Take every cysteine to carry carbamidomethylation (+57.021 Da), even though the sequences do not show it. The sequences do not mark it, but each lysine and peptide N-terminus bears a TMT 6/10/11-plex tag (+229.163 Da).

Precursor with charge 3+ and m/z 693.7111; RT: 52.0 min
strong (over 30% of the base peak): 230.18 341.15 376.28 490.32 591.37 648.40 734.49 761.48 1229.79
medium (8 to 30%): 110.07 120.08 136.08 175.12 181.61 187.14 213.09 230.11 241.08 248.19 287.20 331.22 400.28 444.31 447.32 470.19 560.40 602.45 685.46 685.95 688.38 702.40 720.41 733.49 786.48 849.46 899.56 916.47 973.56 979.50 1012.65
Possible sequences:
1. TLFGIPDQEEETNK (confident, 99%)
Modified residues: only the fixed ones
Theoretical neutral mass: 2078.0937 Da
Precursor error: +8.5 ppm
Cleavages seen: 10 of 13
Protein's organism: Escherichia coli
Measured neutral mass: 2078.111 Da
Order not shown by the fragments: P6-D7, Q8-E9, E11-T12
Marked peaks: 648.40: b4, 761.48: b5, 376.28: y1, 591.37: b3, 490.32: y2, 341.15: internal PDQ, 733.49: a5, 213.09: internal PD, 444.31: b2, 720.41: y4, 331.22: b1, 849.46: y5, 120.08: imm F, 702.40: y4-H2O, 973.56: b7

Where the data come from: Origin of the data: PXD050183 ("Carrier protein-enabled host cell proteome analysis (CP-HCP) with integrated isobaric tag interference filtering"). Derived from Escherichia coli. Conditions of this sample: strain: DH5-alpha; material: cell lysate digest; medium: LB broth. Protease: trypsin. Measured on Orbitrap Fusion (HCD).